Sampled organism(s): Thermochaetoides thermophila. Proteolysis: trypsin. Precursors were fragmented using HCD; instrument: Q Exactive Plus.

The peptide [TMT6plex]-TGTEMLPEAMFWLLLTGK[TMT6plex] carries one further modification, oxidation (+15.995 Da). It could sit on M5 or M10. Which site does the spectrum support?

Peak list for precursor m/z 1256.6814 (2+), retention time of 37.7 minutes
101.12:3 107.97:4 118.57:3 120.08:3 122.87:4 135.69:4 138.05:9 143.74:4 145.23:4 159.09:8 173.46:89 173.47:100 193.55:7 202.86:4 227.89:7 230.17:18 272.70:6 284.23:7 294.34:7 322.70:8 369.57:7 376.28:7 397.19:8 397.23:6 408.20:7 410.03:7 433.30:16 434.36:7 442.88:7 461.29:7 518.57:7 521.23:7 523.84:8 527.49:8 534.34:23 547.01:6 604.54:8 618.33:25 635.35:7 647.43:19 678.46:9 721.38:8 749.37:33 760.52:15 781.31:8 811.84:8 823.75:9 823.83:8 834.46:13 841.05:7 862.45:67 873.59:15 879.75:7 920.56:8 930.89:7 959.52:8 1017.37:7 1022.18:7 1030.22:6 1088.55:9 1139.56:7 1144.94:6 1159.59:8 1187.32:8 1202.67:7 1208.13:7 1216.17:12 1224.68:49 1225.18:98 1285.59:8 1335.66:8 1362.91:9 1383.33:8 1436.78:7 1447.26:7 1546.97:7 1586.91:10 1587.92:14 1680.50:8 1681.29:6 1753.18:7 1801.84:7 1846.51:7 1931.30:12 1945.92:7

Checked against b5 at 749.37, b6 at 862.45 and b8 at 1088.55: M10 fits, no fit for M5. With the modification at M10, the peptide reads [TMT6plex]-TGTEMLPEAM[Oxidation]FWLLLTGK[TMT6plex].

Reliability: very strong, 99%
Interpreted peaks:
376.28  y1
433.30  y2
534.34  y3
647.43  y4
760.52  y5
873.59  y6
618.33  b4
749.37  b5
862.45  b6
959.52  b7
1088.55  b8
1159.59  b9
1586.91  y12-CH4SO
461.29  a3
721.38  a5
834.46  a6
1224.68  precursor-CH4SO²⁺
120.08  imm F
159.09  imm W
230.17  whole tag
1225.18  precursor-CH4SO²⁺+i
1587.92  y12-CH4SO+i